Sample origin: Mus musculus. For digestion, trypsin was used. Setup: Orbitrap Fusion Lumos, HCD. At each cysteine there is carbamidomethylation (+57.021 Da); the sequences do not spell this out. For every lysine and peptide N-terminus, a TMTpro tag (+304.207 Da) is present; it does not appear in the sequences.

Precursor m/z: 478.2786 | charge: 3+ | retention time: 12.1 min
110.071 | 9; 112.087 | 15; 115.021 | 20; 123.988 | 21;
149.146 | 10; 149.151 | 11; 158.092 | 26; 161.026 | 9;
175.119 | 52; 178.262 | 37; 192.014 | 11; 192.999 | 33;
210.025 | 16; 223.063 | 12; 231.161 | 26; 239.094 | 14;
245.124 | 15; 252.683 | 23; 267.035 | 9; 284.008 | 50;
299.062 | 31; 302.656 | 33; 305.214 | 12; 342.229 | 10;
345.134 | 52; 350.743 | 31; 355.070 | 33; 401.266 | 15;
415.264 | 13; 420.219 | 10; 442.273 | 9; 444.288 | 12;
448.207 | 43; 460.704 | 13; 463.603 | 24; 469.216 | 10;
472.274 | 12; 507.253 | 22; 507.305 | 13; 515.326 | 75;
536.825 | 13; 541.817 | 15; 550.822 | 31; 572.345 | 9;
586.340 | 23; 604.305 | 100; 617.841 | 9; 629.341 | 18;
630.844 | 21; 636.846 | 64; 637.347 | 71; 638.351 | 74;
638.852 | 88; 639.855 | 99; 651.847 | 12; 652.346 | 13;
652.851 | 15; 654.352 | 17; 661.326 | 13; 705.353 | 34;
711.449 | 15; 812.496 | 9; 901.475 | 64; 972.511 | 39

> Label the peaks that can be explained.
{"175.119": "y1 +R", "420.219": "y4 +SAS", "507.253": "y5 +S", "604.305": "y6 +P", "302.656": "y6++", "705.353": "y7 +T", "901.475": "y9 +PV", "972.511": "y10 +A", "231.161": "b1++ +R", "415.264": "b5++", "507.305": "b7++ +PS", "550.822": "b8++ +S", "586.340": "b9++ +A", "158.092": "y1-NH3", "245.124": "y2-NH3", "515.326": "b2-NH3", "711.449": "b4-NH3", "812.496": "b5-NH3", "541.817": "b8-H2O++", "472.274": "precursor-H2O+++", "112.087": "imm R-NH3", "305.214": "tag ion"}

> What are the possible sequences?
RAPVTPSSASR
Conf.: very strong